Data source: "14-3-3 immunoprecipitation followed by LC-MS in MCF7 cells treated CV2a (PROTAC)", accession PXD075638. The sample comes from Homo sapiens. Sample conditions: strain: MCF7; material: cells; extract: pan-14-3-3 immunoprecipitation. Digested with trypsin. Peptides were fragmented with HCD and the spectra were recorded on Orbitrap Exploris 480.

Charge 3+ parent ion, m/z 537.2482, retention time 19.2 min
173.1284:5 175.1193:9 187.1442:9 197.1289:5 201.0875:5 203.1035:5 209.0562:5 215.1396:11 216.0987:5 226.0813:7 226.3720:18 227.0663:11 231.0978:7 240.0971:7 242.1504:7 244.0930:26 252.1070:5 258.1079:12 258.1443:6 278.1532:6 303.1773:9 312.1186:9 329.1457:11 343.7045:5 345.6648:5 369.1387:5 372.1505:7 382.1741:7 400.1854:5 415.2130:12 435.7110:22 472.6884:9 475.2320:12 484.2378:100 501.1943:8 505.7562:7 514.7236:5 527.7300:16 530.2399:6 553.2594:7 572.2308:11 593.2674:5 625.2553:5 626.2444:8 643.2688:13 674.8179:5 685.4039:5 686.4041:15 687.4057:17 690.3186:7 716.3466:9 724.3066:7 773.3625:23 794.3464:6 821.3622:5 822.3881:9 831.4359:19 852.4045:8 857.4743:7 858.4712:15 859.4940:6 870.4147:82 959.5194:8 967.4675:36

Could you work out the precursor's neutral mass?
By the relation M = (m/z − 1.00728) × 3, M is 1608.723 Da.

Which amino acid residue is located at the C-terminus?
K (lysine).

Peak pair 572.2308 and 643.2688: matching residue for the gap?
Taking the difference yields 71.0380, in agreement with alanine (A), residue mass 71.0371.

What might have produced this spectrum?
DQQEAAPPGSVDHMK (confidence 99%)

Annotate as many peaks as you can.
m/z 201.09: internal-EA
m/z 216.10: a2
m/z 226.08: b2-H2O
m/z 227.07: b2-NH3
m/z 240.10: internal-QE-H2O
m/z 244.09: b2
m/z 258.11: internal-QE
m/z 278.15: y2
m/z 329.15: internal-QEA
m/z 372.15: b3
m/z 400.19: internal-QEAA
m/z 415.21: y3
m/z 435.71: y8²⁺
m/z 475.23: y9-H2O²⁺
m/z 484.24: y9²⁺
m/z 501.19: b4
m/z 530.24: y4
m/z 553.26: internal-PPGSVD
m/z 572.23: b5
m/z 593.27: internal-PGSVDH
m/z 625.26: b6-H2O
m/z 626.24: b6-NH3
m/z 643.27: b6
m/z 674.82: y13-H2O²⁺
m/z 716.35: y6
m/z 773.36: y7
m/z 852.40: y8-H2O
m/z 870.41: y8
m/z 967.47: y9

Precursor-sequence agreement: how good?
With a calculated m/z of 537.2473, the error comes to +1.6 ppm.

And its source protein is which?
Cingulin (CGN, Q9P2M7), residues 301 to 315.

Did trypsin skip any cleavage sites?
Missed cleavages: none.

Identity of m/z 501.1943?
Peak m/z 501.1943 -> b4: the first 4 residues (DQQE), charge 1+.